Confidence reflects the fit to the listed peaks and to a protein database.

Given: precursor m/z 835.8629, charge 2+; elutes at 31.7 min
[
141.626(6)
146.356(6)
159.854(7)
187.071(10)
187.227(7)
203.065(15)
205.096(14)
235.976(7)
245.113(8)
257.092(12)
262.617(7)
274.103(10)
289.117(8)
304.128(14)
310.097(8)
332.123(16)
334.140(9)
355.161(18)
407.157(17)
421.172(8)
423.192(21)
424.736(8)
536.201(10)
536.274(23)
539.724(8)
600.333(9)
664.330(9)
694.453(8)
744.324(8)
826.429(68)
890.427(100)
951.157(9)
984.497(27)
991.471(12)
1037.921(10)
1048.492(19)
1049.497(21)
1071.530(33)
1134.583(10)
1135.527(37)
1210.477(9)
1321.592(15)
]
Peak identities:
ion	m/z
y3 +M(+15.99)EK	423.192
y4 +L	536.274
y5 +Q	664.330
y7 +PE	890.427
y8 +T	991.471
y9 +G	1048.492
y10 +S	1135.527
y12 +GE	1321.592
b2 +DS	203.065
b4 +FG	407.157
b5 +E	536.201
y5-CH4SO	600.333
y7-CH4SO	826.429
y9-CH4SO	984.497
y10-CH4SO	1071.530
b3-H2O	332.123
internal GE	187.071
internal FG	205.096
internal GES	274.103
internal FGE	334.140
internal PEQ	355.161
internal SFGE	421.172
internal PEQLM(+15.99)E	744.324
y9 iso1	1049.497
Peptide candidates:
1. DSFGESGTPEQLM(+15.99)EK, 0.99
Mods: oxidation on M13
Molecular formula: C69H107N17O29S
Cleavages seen: 10 of 14
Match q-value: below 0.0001
Taxon: Flavobacterium johnsoniae
Neutral mass: 1669.711 Da

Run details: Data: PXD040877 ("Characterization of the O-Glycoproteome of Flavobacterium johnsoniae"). The sample is from Flavobacterium johnsoniae UW101. Sample conditions: strain: UW101; extract: SDS-PAGE gel bands, trypsin digest. The sample was digested using trypsin. Instrument used: Orbitrap Fusion Lumos.